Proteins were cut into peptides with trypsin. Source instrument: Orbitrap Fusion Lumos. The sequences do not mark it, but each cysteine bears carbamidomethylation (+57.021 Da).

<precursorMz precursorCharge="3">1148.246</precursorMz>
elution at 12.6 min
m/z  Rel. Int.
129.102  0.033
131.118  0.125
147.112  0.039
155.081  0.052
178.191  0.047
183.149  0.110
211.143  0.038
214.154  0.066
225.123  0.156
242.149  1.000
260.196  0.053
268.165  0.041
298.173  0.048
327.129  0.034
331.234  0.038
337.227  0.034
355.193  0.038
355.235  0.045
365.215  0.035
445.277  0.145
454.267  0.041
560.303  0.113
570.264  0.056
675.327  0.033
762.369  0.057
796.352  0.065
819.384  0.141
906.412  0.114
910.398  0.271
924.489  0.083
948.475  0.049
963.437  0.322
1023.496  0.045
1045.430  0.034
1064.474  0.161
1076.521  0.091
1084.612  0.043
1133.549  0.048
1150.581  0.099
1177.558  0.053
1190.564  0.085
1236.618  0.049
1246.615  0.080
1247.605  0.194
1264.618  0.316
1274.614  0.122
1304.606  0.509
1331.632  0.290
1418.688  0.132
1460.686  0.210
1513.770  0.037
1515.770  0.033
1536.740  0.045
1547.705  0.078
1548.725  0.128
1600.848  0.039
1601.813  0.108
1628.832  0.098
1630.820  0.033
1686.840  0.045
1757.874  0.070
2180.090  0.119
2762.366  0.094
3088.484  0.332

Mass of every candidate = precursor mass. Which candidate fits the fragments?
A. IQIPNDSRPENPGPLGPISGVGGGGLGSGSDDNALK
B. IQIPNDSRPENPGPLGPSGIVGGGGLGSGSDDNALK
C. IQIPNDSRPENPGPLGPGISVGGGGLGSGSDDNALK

The answer is IQIPNDSRPENPGPLGPISGVGGGGLGSGSDDNALK, option A. How many b and y ions match? 28 for A, 26 for B and 26 for C.

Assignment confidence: very high
Peak assignments:
mz,ion
242.149,b2
1304.606,y15
3088.484,y33
963.437,y10
1264.618,b11
1460.686,y17
1247.605,y14
225.123,b2-NH3
445.277,y4
819.384,y8
1418.688,b13
906.412,y9
560.303,y5
183.149,internal IP-CO
1150.581,b10
1628.832,b15
2762.366,y30
1076.521,y11
1190.564,y13
924.489,b8
1246.615,b11-H2O
1547.705,y18
1757.874,y20
214.154,a2
762.369,y7
570.264,internal PNDSR
260.196,y2
155.081,internal PG
1133.549,y12
355.235,b3
454.267,internal PISGV
268.165,internal GPL
147.112,y1
1600.848,a15
331.234,y3
211.143,internal IP
365.215,internal PGPL
337.227,b3-H2O
327.129,internal PND
675.327,y6
129.102,y1-H2O
1515.770,b14